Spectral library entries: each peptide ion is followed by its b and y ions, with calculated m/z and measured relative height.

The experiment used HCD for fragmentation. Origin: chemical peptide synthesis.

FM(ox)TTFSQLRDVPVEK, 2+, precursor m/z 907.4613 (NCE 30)
147.11 230 y1
276.16 338 y2
295.11 229 b2
396.16 60 b3
472.28 999 y4
571.34 332 y5
686.37 50 y6
709.89 72 y12²⁺
760.41 179 y13²⁺
769.89 43 b13²⁺
834.41 152 b14²⁺
842.47 65 y7
1083.62 61 y9
1170.65 304 y10
1243.58 297 b10
1317.72 226 y11
1342.65 494 b11
1418.76 131 y12
1519.81 229 y13
1538.77 136 b13

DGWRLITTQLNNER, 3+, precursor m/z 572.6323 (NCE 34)
173.06 44 b2
175.12 192 y1
258.12 29 b4²⁺
266.63 11 y4²⁺
304.16 79 y2
314.66 71 b5²⁺
323.17 35 y5²⁺
359.14 20 b3
371.21 49 b6²⁺
387.20 21 y6²⁺
418.20 207 y3
421.73 90 b7²⁺
437.72 17 y7²⁺
472.25 15 b8²⁺
515.24 290 b4
532.25 999 y4
536.28 8 b9²⁺
592.82 10 b10²⁺
628.32 441 b5
645.33 995 y5
679.38 57 y11²⁺
741.40 423 b6
772.42 47 y12²⁺
773.39 389 y6
800.93 10 y13²⁺
842.45 200 b7
874.44 178 y7
943.50 111 b8
975.49 152 y8
1071.56 171 b9
1088.57 6 y9
1184.64 5 b10

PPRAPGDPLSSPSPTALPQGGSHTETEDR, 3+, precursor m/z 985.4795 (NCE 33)
175.12 114 y1
290.15 79 y2
346.18 40 b7²⁺
351.21 35 b3
394.71 22 b8²⁺
419.19 22 y3
422.25 43 b4
444.20 20 y7²⁺
451.25 30 b9²⁺
494.76 31 b10²⁺
520.24 80 y4
538.28 25 b11²⁺
544.73 44 y10²⁺
586.81 15 b12²⁺
608.76 35 y11²⁺
630.32 72 b13²⁺
649.28 56 y5
657.29 590 y12²⁺
678.85 23 b14²⁺
691.35 862 b7
713.83 77 y13²⁺
729.37 92 b15²⁺
749.35 18 y14²⁺
750.33 83 y6
764.89 200 b16²⁺
788.40 25 b8
821.43 137 b17²⁺
848.40 56 y16²⁺
887.39 47 y7
901.49 74 b9
940.44 46 y18²⁺
962.50 10 b20²⁺
974.42 44 y8
983.96 16 y19²⁺
988.52 43 b10
1031.44 52 y9
1075.55 100 b11
1088.46 181 y10
1132.54 65 y22²⁺
1216.52 63 y11
1259.64 81 b13
1313.57 999 y12
1390.66 9 b28²⁺
1426.66 92 y13
1457.74 10 b15
1497.69 31 y14
1528.78 32 b16
1598.74 14 y15
1641.86 80 b17
1695.79 32 y16
1879.88 14 y18

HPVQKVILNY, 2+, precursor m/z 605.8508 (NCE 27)
182.08 490 y1
235.12 861 b2
296.12 882 y2
334.19 71 b3
345.21 70 b6²⁺
401.75 300 b7²⁺
409.21 255 y3
458.29 315 b8²⁺
462.25 111 b4
515.31 358 b9²⁺
522.29 75 y4
537.32 999 y9²⁺
590.34 101 b5
689.41 184 b6
749.46 74 y6
802.49 542 b7
877.51 206 y7
915.58 581 b8
976.58 331 y8
1073.64 673 y9

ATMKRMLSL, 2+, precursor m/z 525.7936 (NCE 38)
132.10 311 y1
173.09 294 b2
219.13 375 y2
294.67 53 b5²⁺
374.23 54 y6²⁺
416.73 46 b7²⁺
439.75 187 y7²⁺
460.25 78 b8²⁺
490.27 200 y8²⁺
588.33 121 b5
619.36 286 y5
719.37 143 b6
747.45 754 y6
832.45 84 b7
878.50 999 y7
919.49 48 b8
979.54 148 y8

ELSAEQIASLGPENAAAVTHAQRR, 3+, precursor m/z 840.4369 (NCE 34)
175.12 211 y1
243.13 93 b2
330.17 30 b3
401.20 48 b4
505.29 44 y9²⁺
530.25 47 b5
540.80 43 y10²⁺
597.83 120 y11²⁺
658.30 56 b6
710.87 147 y13²⁺
739.38 618 y14²⁺
768.42 41 y6
771.39 30 b7
795.93 236 y15²⁺
839.44 453 y16²⁺
842.43 36 b8
874.96 999 y17²⁺
931.50 430 y18²⁺
995.53 245 y19²⁺
1009.57 35 y9
1042.54 31 b10
1060.05 176 y20²⁺
1080.60 32 y10
1095.57 85 y21²⁺
1139.09 172 y22²⁺

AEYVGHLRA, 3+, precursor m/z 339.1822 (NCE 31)
201.09 90 b2
246.16 88 y2
248.65 226 y4²⁺
277.16 221 y5²⁺
326.70 97 y6²⁺
359.24 337 y3
496.30 187 y4
553.32 999 y5
652.39 355 y6

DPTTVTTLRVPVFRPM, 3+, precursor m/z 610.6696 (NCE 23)
150.06 418 y1
213.09 153 b2
247.11 47 y2
314.13 196 b3
373.70 175 y6²⁺
415.18 125 b4
493.27 121 b9²⁺
501.29 42 y8²⁺
514.25 92 b5
542.80 347 b10²⁺
550.28 29 y4
557.83 65 y9²⁺
608.36 214 y10²⁺
615.30 49 b6
640.86 80 b12²⁺
649.35 30 y5
658.88 999 y11²⁺
708.41 713 y12²⁺
746.40 306 y6
758.94 713 y13²⁺
809.46 454 y14²⁺

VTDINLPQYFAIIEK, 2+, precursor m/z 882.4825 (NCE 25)
147.11 15 y1
201.12 40 b2
276.16 31 y2
316.15 123 b3
389.24 65 y3
429.23 58 b4
502.32 31 y4
543.28 118 b5
554.81 37 y9²⁺
573.36 27 y5
611.35 44 y10²⁺
656.36 206 b6
668.37 4 y11²⁺
724.91 9 y12²⁺
753.41 12 b7
782.42 7 y13²⁺
832.95 3 y14²⁺
883.49 20 y7
1011.55 21 y8
1044.54 10 b9
1108.60 999 y9
1191.60 10 b10
1221.69 127 y10
1262.64 10 b11
1335.73 218 y11
1375.73 14 b12
1448.81 24 y12
1488.81 4 b13
1563.84 34 y13

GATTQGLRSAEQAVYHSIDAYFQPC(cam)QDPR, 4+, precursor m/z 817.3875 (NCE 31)
175.12 130 y1
230.11 35 b3
272.17 999 y2
386.67 93 y6²⁺
387.20 24 y3
515.26 46 y4
636.32 23 b13²⁺
675.29 45 y5
772.34 817 y6
775.35 34 y19³⁺
835.92 78 b16²⁺
879.43 133 b17²⁺
900.40 50 y7
943.50 37 b10
993.49 300 b19²⁺
1029.01 434 b20²⁺
1047.47 33 y8
1072.54 49 b11
1110.54 229 b21²⁺
1184.07 97 b22²⁺
1248.10 51 b23²⁺
1370.70 56 b14
1533.77 51 b15

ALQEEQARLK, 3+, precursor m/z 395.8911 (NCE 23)
147.11 19 y1
185.13 151 b2
244.17 4 y4²⁺
260.20 13 y2
308.20 14 y5²⁺
313.19 14 b3
372.72 31 y6²⁺
416.30 16 y3
437.24 201 y7²⁺
442.23 2 b4
487.34 36 y4
501.27 999 y8²⁺
557.81 203 y9²⁺
615.39 34 y5
744.44 48 y6
873.48 21 y7